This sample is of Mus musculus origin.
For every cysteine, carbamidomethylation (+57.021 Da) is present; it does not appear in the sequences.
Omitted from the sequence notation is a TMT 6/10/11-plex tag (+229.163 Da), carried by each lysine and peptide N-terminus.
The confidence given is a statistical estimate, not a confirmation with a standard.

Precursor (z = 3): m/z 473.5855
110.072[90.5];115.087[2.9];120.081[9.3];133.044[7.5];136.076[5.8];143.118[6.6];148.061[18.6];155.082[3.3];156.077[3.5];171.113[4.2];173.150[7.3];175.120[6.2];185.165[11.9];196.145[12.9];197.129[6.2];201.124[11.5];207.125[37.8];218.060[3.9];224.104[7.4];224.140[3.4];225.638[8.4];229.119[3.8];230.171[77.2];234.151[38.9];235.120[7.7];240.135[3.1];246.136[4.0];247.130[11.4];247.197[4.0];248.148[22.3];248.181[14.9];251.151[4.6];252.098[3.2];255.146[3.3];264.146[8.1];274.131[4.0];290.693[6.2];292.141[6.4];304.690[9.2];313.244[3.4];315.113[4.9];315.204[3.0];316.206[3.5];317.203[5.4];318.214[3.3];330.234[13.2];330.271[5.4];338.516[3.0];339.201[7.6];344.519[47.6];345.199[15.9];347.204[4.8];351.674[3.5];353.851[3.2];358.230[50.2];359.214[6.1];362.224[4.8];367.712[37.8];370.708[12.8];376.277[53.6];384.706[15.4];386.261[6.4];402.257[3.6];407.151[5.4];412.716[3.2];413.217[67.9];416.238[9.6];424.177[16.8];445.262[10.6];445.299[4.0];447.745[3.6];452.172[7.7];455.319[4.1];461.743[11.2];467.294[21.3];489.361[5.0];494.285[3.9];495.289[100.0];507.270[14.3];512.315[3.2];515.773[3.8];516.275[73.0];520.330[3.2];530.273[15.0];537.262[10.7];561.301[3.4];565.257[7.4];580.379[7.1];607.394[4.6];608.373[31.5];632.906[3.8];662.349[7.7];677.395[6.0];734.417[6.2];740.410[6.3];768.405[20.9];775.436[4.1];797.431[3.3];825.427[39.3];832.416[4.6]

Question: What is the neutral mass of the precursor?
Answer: Using (m/z − 1.00728) × 3, the mass is 1417.735 Da.

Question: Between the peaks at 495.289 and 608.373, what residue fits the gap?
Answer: Difference 113.084, in line with leucine or isoleucine (L/I) (residue mass 113.084).

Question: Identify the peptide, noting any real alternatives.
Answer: HQIMHS(+79.97)K
Posterior probability: 0.85
Competing matches: QHIMHS(+79.97)K (0.10)

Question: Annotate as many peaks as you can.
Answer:
- imm H, 110.072
- whole tag, 230.171
- b2++, 248.148
- b3++, 304.690
- y1, 376.277
- y2-H3PO4, 445.299
- a2, 467.294
- b2, 495.289
- a3, 580.379
- b3, 608.373

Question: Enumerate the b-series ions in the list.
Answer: b2 and b3.